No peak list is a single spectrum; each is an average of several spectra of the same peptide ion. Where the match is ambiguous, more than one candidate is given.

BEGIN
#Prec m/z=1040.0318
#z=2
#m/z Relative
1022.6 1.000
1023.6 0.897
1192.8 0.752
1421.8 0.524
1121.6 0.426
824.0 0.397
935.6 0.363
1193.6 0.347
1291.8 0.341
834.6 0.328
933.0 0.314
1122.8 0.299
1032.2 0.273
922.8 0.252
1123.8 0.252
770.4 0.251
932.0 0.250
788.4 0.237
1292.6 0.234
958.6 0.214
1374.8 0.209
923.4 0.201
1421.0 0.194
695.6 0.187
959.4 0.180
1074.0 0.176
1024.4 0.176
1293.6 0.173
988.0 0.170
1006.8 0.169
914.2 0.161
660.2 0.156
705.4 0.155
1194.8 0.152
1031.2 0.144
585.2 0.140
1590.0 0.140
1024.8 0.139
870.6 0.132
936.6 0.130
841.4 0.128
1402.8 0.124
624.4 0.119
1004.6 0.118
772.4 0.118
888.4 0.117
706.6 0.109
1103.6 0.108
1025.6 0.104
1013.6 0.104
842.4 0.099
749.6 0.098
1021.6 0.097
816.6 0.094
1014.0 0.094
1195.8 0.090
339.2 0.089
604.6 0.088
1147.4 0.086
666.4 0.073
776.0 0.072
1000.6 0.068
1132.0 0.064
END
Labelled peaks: y6 = 705.4; y7 = 834.6; y8 = 935.6; y9 = 1022.6; y10 = 1121.6; y11 = 1192.8; y12 = 1291.8; b7 = 788.4; b9 = 958.6; b13 = 1374.8; y7-H2O = 816.6; y9-H2O = 1004.6; y13-H2O = 1402.8; b7-H2O = 770.4; b8-NH3 = 870.6; prec-H2O^2 = 1031.2; y8 isotope = 936.6
First choice: SESLNKEVAVSTETLQTSR
Probability correct: 99%
Modifications: none; Chemical formula: C85H147N25O35; Monoisotopic mass: 2078.0491 Da; Cleavages seen: 7 of 18; Order taken from the database: S1-E7, T14-R19

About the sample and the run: Organism of origin: Danio rerio. The spectra were recorded with CID fragmentation. Fragment m/z values are accurate only to about 0.5.